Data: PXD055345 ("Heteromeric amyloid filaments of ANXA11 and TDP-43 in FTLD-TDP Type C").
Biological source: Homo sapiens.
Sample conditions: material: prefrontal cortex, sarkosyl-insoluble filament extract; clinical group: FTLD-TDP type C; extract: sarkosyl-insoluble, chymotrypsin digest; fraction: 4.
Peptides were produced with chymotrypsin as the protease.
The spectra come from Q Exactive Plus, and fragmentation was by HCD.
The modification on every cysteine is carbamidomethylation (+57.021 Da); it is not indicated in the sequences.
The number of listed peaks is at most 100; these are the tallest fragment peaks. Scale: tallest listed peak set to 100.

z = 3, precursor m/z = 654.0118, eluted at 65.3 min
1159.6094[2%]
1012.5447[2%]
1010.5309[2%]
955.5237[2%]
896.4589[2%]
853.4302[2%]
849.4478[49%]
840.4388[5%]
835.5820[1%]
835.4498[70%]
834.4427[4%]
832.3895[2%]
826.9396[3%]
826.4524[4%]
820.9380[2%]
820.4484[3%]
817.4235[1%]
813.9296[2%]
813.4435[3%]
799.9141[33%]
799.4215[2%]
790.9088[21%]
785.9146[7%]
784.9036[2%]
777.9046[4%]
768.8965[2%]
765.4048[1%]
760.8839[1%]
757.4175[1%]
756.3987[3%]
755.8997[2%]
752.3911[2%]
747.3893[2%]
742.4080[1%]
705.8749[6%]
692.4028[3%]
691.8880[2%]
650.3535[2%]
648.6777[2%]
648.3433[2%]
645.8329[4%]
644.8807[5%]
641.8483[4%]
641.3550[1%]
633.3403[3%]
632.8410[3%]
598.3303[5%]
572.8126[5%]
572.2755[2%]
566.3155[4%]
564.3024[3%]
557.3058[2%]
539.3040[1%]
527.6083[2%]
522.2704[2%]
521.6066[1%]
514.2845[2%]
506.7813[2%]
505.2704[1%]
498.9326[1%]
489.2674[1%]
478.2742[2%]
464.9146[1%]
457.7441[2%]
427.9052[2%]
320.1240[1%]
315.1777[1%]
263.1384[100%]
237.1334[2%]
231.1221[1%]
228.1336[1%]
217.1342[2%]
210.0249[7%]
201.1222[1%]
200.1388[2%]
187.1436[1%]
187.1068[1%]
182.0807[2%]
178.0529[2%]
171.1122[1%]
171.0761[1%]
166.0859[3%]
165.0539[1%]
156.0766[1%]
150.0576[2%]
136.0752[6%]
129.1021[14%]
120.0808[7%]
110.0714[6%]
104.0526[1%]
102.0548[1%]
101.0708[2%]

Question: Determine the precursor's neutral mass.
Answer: Subtract 1.00728 from the m/z and multiply the result by 3: 1959.014 Da.

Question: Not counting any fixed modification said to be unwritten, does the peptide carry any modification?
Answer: None.

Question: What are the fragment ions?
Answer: 166.0859 [y1 +F]; 263.1384 [y2 +P]; 315.1777 [b3 +TGR]; 572.2755 [b5 +QE]; 457.7441 [b8(2+) +VSR]; 514.2845 [b9(2+) +I]; 598.3303 [b11(2+) +PA]; 641.8483 [b12(2+) +S]; 705.8749 [b13(2+) +Q]; 756.3987 [b14(2+) +T]; 799.9141 [b15(2+) +S]; 849.4478 [b16(2+) +V]; 1010.5309 [b9-NH3]; 632.8410 [b12-H2O(2+)]; 747.3893 [b14-H2O(2+)]; 790.9088 [b15-H2O(2+)]; 840.4388 [b16-H2O(2+)]; 187.1068 [internal VS]; 101.0708 [immonium Q]; 102.0548 [immonium E]; 120.0808 [immonium F]; 633.3403 [b12-H2O(2+)+i]

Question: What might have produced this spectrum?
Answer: TGRQEVSRIPASQTSVPF
Est. probability: 99%

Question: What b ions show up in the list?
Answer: b3, b5, b8, b9, b11, b12, b13, b14, b15 and b16.

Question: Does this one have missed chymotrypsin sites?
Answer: The peptide contains none.